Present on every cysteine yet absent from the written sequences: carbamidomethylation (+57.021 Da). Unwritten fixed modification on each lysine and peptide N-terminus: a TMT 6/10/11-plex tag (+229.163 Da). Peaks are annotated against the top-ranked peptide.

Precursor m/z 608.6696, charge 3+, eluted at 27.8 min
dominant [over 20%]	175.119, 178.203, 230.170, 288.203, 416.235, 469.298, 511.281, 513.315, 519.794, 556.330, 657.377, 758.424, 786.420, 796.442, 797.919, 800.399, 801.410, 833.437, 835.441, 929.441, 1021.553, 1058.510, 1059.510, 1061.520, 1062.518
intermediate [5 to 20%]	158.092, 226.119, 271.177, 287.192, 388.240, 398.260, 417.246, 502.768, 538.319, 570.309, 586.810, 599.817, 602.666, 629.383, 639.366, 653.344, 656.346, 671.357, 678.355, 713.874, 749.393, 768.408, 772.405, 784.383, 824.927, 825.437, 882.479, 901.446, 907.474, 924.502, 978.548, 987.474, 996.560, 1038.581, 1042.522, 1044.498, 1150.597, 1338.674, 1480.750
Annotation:
* 175.119 = y1 +R
* 513.315 = y5
* 1038.581 = y10
* 519.794 = y10++
* 678.355 = y13++ +STE
* 713.874 = y14++ +A
* 749.393 = y15++ +A
* 398.260 = b2 +PA
* 469.298 = b3 +A
* 556.330 = b4 +S
* 657.377 = b5 +T
* 786.420 = b6 +E
* 656.346 = b11++
* 825.437 = b15++
* 158.092 = y1-NH3
* 796.442 = y8-NH3
* 924.502 = y9-NH3
* 1021.553 = y10-NH3
* 511.281 = y10-NH3++
* 1150.597 = y11-NH3
* 1338.674 = y13-NH3
* 1480.750 = y15-NH3
* 538.319 = b4-H2O
* 639.366 = b5-H2O
* 768.408 = b6-H2O
* 629.383 = a5
* 758.424 = a6
* 602.666 = precursor-H2O+++
* 226.119 = PQ internal
* 230.170 = cleaved tag
Match: PAASTEPQGSRPALGR
ID confidence: 0.99
Could also be: nothing close
Elemental formula: C74[13C]4H131N24[15N]O25; Monoisotopic mass: 1822.9852 Da; Error: +0.9 ppm; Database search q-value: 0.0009; From protein: START domain-containing protein 10 (Stard10, Q9JMD3); Observed mass: 1822.987 Da

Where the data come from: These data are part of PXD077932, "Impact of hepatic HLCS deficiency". In terms of species, the sample is from Mus musculus. Experimental condition: run type: fraction series; material: liver; genotype: Hlcs floxed; time: 24 h fasted; tmt mix: eGFP-injected control and iCre-injected Hlcs liver knockout; fraction: 23. Peptides were generated by digestion with trypsin. How were the spectra acquired? On Orbitrap Fusion Lumos, using HCD.